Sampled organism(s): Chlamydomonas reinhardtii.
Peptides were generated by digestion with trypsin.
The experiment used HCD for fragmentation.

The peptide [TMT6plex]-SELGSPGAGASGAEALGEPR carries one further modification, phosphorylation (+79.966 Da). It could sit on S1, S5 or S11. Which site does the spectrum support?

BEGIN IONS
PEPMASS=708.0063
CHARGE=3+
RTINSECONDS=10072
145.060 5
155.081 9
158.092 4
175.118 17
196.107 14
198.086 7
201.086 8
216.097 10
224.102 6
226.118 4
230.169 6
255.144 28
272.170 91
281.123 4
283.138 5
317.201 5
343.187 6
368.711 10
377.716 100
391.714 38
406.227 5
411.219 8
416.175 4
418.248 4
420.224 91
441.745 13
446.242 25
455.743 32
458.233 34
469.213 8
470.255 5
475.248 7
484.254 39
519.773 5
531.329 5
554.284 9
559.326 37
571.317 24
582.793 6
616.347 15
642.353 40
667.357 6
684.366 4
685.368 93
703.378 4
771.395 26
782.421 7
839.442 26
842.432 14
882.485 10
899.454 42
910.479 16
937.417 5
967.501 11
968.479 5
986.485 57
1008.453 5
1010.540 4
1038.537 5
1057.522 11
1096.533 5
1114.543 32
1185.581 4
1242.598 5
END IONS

[TMT6plex]-SELGS[Phospho]PGAGASGAEALGEPR, modified at S5. S5 accounts for b2 at 446.242, b3 at 559.326 and b4 at 616.347, which S1 cannot do. When tested against y10 at 986.485, y11 at 1057.522 and y12 at 1114.543, the placement at S5 holds and the placement at S11 does not.

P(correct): 99%
Peaks accounted for: 145.060: internal SG, 155.081: internal PG, 158.092: y1-17, 175.118: y1, 198.086: internal GAS-18, 201.086: internal AE, 216.097: internal GAS, 226.118: internal PGA, 230.169: intact tag, 255.144: y2-17, 272.170: y2, 283.138: internal PGAG, 317.201: b1, 418.248: a2, 446.242: b2, 458.233: y4, 531.329: a3, 559.326: b3, 571.317: y5, 616.347: b4, 642.353: y6, 685.368: b5-98, 771.395: y7, 782.421: b6-98, 839.442: b7-98, 842.432: y8, 899.454: y9, 910.479: b8-98, 937.417: b7, 967.501: b9-98, 968.479: y10-18, 986.485: y10, 1008.453: b8, 1038.537: b10-98, 1057.522: y11, 1096.533: y12-18, 1114.543: y12, 1185.581: y13, 1242.598: y14